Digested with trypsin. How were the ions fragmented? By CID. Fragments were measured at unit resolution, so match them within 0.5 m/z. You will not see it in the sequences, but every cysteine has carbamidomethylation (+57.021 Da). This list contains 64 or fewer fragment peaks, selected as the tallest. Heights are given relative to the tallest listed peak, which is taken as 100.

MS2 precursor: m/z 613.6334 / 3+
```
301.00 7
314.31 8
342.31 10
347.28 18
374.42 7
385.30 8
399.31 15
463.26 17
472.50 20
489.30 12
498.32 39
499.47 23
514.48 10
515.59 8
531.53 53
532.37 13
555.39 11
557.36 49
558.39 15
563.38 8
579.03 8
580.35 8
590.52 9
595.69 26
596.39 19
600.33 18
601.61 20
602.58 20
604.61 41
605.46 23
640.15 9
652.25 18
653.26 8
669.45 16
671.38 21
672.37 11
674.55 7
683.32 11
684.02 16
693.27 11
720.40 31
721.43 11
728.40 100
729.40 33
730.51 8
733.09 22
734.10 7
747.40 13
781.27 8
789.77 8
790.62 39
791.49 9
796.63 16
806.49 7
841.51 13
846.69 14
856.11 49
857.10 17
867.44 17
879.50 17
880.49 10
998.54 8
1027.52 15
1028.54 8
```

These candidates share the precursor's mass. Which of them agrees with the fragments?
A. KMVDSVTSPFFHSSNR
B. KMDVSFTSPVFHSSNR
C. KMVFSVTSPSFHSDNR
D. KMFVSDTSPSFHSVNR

KMDVSFTSPVFHSSNR, listed as B. Match counts for b and y ions: 10 for A, 13 for B, 7 for C and 5 for D.

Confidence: 0.99
Assignments: y6++ (374.42), y4 (463.26), y8++ (472.50), y5 (600.33), y11++ (640.15), y12-H2O++ (674.55), y12++ (683.32), y13++ (733.09), y6 (747.40), y14++ (790.62), y15++ (856.11)